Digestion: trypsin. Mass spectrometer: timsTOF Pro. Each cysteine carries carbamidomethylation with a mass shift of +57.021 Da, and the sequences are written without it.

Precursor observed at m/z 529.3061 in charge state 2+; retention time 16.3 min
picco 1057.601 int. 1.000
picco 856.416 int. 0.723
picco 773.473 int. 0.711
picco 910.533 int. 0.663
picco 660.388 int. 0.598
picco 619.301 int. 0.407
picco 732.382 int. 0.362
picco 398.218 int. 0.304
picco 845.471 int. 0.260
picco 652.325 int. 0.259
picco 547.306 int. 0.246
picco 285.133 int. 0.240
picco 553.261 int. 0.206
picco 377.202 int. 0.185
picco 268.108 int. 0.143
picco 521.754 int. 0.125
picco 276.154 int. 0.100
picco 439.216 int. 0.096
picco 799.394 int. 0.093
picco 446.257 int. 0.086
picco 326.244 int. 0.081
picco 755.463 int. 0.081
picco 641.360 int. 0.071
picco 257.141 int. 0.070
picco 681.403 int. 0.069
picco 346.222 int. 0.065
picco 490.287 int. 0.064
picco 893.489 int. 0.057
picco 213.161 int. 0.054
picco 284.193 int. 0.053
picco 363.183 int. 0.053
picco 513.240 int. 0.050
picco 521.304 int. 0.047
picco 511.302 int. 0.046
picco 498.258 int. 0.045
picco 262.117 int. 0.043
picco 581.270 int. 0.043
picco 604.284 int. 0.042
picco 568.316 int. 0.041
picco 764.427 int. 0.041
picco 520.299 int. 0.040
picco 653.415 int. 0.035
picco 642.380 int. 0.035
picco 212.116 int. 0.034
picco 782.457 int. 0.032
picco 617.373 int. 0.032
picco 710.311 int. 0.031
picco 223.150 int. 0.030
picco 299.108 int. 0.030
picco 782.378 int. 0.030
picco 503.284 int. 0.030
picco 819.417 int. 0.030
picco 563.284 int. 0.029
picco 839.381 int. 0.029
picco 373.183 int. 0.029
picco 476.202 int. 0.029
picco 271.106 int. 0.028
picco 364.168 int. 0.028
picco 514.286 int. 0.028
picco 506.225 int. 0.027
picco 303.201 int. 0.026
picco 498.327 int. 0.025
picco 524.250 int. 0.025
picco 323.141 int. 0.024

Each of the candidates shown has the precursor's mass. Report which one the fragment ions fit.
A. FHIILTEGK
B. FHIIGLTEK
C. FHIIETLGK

B, sequence FHIIGLTEK. b and y ions that find a matching peak: 7 for A, 13 for B and 7 for C.

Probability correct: 0.99
Fragment matches: y2+ at 276.154, y3+ at 377.202, y4+ at 490.287, y5+ at 547.306, y6+ at 660.388, y7+ at 773.473, y8+ at 910.533, b2+ at 285.133, b3+ at 398.218, b4+ at 511.302, b5+ at 568.316, b6+ at 681.403, b7+ at 782.457, y6-H2O+ at 642.380, y7-H2O+ at 755.463, b8-H2O+ at 893.489, a2+ at 257.141, parent-H2O++ at 520.299, parent+ at 1057.601, internal IIG at 284.193